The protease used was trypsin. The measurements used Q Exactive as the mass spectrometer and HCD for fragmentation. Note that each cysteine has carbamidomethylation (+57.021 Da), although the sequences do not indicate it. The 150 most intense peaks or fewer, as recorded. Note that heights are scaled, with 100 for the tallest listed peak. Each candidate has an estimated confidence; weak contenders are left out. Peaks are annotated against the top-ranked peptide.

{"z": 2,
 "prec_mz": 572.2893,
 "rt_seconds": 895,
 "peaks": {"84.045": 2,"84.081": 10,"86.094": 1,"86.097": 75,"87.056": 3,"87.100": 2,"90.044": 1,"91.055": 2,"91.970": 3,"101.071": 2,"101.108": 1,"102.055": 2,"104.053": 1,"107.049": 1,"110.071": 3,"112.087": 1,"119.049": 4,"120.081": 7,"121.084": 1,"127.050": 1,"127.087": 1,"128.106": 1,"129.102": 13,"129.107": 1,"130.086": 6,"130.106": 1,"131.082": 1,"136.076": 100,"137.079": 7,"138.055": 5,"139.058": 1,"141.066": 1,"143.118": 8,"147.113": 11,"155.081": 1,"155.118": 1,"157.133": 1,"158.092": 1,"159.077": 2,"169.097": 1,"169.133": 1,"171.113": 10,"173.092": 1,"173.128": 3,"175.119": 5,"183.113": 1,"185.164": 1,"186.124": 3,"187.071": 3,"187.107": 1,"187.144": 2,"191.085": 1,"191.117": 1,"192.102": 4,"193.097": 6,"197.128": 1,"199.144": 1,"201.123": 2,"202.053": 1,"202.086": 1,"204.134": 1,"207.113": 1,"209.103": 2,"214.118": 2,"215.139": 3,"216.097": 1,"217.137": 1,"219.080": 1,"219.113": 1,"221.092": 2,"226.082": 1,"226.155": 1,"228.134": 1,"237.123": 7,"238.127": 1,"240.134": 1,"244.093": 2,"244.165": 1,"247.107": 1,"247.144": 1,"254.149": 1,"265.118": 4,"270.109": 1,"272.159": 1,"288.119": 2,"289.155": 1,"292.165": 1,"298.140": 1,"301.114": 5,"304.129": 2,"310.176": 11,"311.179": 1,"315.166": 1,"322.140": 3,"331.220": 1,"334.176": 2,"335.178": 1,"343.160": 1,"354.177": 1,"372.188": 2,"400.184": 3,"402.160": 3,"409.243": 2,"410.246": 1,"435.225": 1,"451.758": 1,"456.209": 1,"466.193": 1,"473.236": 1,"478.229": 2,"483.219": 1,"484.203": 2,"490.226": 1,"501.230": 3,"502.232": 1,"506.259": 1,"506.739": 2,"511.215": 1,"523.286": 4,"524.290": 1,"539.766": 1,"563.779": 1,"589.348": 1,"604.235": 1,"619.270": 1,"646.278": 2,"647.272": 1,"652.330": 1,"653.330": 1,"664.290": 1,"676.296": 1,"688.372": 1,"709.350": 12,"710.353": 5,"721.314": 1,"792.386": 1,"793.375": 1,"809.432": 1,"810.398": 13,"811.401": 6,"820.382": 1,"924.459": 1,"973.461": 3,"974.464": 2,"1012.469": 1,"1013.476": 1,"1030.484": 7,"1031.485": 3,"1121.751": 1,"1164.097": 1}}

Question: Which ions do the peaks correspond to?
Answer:
y1 +K 147.113
y2 +Y 310.176
y3 +V 409.243
y4 +N 523.286
y5 +E 652.330
y6 +G 709.350
y7 +T 810.398
y8 +Y 973.461
y9 +G 1030.484
b2 +LG 171.113
b3 +Y 334.176
b4 +T 435.225
y1-H2O 129.102
y1-NH3 130.086
y2-H2O 292.165
y4-NH3 506.259
y7-H2O 792.386
y7-NH3 793.375
y8-H2O++ 478.229
y9-H2O 1012.469
y9-H2O++ 506.739
a2 143.118
prec-NH3++ 563.779
int. TG-CO 131.082
int. TG-H2O 141.066
int. TG 159.077
int. NV-CO 186.124
int. GE 187.071
int. GY-CO 193.097
int. NV 214.118
int. EN-CO 216.097
int. GY 221.092
int. EN-H2O 226.082
int. YT-CO 237.123
int. EN 244.093
int. YT-H2O 247.107
int. YT 265.118
int. TGE-H2O 270.109
int. TGE 288.119
int. GEN 301.114
int. GYT-H2O 304.129
int. GYT 322.140
int. ENV 343.160
int. GENV 400.184
int. TGEN 402.160
Imm-E-H2O 84.045
Imm-K-NH3 84.081
Imm-L/I 86.097
Imm-N 87.056
Imm-K 101.108
Imm-E 102.055
Imm-Y 136.076
Imm-L/I 13C 87.100
y1-H2O 13C 130.106
Imm-Y 13C 137.079
int. YT-CO 13C 238.127
y2 13C 311.179
b3 13C 335.178
y3 13C 410.246
y4 13C 524.290
y5 13C 653.330
y6 13C 710.353
y7 13C 811.401
y8 13C 974.464
y9-H2O 13C 1013.476
y9 13C 1031.485

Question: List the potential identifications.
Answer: {"LGYTGENVYK": "very strong"}

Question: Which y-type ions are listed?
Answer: y1, y2, y3, y4, y5, y6, y7, y8 and y9.